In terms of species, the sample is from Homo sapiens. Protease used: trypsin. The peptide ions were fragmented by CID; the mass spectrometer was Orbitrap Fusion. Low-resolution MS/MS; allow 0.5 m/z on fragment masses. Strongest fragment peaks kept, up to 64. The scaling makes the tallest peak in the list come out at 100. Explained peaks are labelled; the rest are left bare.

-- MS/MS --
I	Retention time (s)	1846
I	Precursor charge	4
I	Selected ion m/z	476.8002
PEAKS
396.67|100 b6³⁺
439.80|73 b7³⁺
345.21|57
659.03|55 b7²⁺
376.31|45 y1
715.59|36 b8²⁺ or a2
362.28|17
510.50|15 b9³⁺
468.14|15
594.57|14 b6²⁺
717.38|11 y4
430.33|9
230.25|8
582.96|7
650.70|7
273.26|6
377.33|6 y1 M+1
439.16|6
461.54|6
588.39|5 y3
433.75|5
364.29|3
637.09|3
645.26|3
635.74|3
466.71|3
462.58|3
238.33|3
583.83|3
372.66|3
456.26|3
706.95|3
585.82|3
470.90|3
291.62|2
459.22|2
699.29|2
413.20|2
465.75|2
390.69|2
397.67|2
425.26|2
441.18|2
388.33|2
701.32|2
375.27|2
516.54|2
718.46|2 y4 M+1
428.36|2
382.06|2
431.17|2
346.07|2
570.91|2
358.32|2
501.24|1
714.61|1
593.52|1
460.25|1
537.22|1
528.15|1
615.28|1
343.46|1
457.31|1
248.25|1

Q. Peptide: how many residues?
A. The peptide is 10 residues long.

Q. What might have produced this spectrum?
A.
1) [+229.1629]-RK[+229.1629]EVTDEIVK[+229.1629]	99%

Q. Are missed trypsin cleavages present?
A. Yes: after R1 and K2 (2 in all).

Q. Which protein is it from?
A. Tryptophan--tRNA ligase, cytoplasmic (WARS1, P23381), residues 449 to 458.

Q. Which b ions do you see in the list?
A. b6, b7 and b9.